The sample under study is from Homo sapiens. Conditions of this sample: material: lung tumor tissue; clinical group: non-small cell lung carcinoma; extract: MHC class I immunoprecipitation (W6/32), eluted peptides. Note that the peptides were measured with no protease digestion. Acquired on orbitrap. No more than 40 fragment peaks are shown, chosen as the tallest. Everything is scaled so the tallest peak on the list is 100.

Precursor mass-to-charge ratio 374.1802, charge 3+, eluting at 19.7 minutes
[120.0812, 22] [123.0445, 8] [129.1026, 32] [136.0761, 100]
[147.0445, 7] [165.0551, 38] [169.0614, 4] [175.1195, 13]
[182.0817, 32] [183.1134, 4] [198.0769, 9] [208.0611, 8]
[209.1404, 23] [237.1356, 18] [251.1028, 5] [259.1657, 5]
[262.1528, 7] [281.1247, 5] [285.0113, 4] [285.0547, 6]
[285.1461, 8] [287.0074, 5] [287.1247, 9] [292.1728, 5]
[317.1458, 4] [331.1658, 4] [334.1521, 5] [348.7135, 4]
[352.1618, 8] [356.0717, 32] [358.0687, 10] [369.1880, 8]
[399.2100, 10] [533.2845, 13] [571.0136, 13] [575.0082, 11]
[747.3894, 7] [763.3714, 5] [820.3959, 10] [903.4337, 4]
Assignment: HVDKAEGTTY, fairly confident
Calculated monoisotopic mass: 1119.5197 Da; Mass error: -0.8 ppm; Share of listed intensity explained: 41%; Backbone bonds with an ion: 4 of 9; Organism: Homo sapiens
Ions assigned: 136.0761: immonium Y, 182.0817: y1, 209.1404: a2, 237.1356: b2, 334.1521: b3-H2O, 352.1618: b3, 369.1880: b7^2, 533.2845: b5-H2O, 820.3959: b8-H2O